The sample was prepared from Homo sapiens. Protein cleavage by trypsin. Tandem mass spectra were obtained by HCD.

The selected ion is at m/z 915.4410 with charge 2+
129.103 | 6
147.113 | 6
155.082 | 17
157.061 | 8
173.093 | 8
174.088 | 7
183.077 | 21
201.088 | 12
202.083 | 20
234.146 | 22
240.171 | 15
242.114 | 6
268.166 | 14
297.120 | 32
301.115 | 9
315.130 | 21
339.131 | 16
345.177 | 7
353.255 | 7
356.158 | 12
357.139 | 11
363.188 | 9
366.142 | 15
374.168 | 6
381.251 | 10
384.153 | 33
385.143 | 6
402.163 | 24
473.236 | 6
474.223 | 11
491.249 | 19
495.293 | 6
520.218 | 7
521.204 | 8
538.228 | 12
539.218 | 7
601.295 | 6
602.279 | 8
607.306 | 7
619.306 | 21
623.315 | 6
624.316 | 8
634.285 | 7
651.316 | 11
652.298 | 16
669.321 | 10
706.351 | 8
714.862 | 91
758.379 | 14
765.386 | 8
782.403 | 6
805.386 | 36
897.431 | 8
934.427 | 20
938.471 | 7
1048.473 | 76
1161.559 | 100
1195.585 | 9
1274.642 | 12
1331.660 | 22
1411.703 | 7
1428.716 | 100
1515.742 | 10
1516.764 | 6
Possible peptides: {"EANSPGIINQ[Deamidated]WQQESK": "good, 90%", "EANSPGIIN[Deamidated]QWQQESK": "speculative, 10%"}
PTMs: deamidation on Q10; Elemental formula: C78H120N22O29; Cleavages seen: 14 of 15; Protein match: Protein Smaug homolog 1 (SAMD4A, Q9UPU9); Species: Homo sapiens; Order taken from the database: E1-A2
Fragment annotation for the first candidate:
129.103	y1-H2O
147.113	y1
155.082	int(PG)
173.093	a2
174.088	int(NS-CO)
183.077	b2-H2O
201.088	b2
202.083	int(NS)
234.146	y2
242.114	int(SPG)
268.166	int(PGI)
297.120	b3-H2O
315.130	b3
345.177	y3-H2O
356.158	int(NSPG)
363.188	y3
374.168	a4
381.251	int(PGII)
384.153	b4-H2O
402.163	b4
473.236	y4-H2O
474.223	y4-NH3
491.249	y4
495.293	int(PGIIN)
538.228	b6-H2O
601.295	y5-H2O
602.279	y5-NH3
619.306	y5
651.316	b7-H2O
652.298	b7-NH3
669.321	b7
706.351	y12-NH3++
714.862	y12++
758.379	y13++
765.386	b8-NH3
782.403	b8
805.386	y6
934.427	y7
1048.473	y8
1161.559	y9
1274.642	y10
1331.660	y11
1428.716	y12
1515.742	y13